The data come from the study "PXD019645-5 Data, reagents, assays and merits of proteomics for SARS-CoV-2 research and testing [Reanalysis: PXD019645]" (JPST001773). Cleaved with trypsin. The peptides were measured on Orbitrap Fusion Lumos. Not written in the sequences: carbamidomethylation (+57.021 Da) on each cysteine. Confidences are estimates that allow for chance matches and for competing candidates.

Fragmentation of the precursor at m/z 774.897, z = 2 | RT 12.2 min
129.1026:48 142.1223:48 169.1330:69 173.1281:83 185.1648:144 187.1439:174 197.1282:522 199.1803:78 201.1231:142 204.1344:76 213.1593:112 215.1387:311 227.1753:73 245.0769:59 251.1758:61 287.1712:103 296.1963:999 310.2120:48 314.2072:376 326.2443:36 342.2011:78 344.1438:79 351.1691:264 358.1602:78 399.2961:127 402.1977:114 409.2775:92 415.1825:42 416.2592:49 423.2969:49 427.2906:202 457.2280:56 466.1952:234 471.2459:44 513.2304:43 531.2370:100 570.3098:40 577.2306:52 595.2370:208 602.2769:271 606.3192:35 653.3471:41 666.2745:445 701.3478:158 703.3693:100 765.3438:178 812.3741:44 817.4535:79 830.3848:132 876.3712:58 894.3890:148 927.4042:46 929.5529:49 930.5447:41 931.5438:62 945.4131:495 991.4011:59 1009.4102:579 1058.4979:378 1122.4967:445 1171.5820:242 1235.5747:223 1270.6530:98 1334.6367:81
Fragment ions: 204.1344 = y(2), 351.1691 = y(3), 466.1952 = y(4), 595.2370 = y(5), 666.2745 = y(6), 765.3438 = y(7), 894.3890 = y(8), 1009.4102 = y(9), 1122.4967 = y(10), 1235.5747 = y(11), 1334.6367 = y(12), 215.1387 = b(2), 314.2072 = b(3), 427.2906 = b(4), 129.1026 = y(1)-18, 287.1712 = y(3)-64, 402.1977 = y(4)-64, 531.2370 = y(5)-64, 577.2306 = y(5)-18, 602.2769 = y(6)-64, 701.3478 = y(7)-64, 830.3848 = y(8)-64, 876.3712 = y(8)-18, 945.4131 = y(9)-64, 991.4011 = y(9)-18, 1058.4979 = y(10)-64, 1171.5820 = y(11)-64, 1270.6530 = y(12)-64, 197.1282 = b(2)-18, 296.1963 = b(3)-18, 409.2775 = b(4)-18, 187.1439 = a(2), 399.2961 = a(4), 173.1281 = internal TV-28, 185.1648 = internal VL-28, 199.1803 = internal LL-28, 201.1231 = internal TV, 213.1593 = internal VL, 227.1753 = internal LL, 245.0769 = internal DE, 326.2443 = internal VLL, 342.2011 = internal LLD, 344.1438 = internal DEV, 358.1602 = internal LDE, 415.1825 = internal DEVA, 457.2280 = internal LDEV, 471.2459 = internal LLDE
Assignment: ITVLLDEVAEDM(ox)GK
Probability correct: 99%
Elemental formula: C66H113N15O25S
Matched intensity: 91%
Backbone bonds with an ion: 11 of 13
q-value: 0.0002
Measured neutral mass: 1547.779 Da
Residues whose order the peaks leave open: I1-T2, G13-K14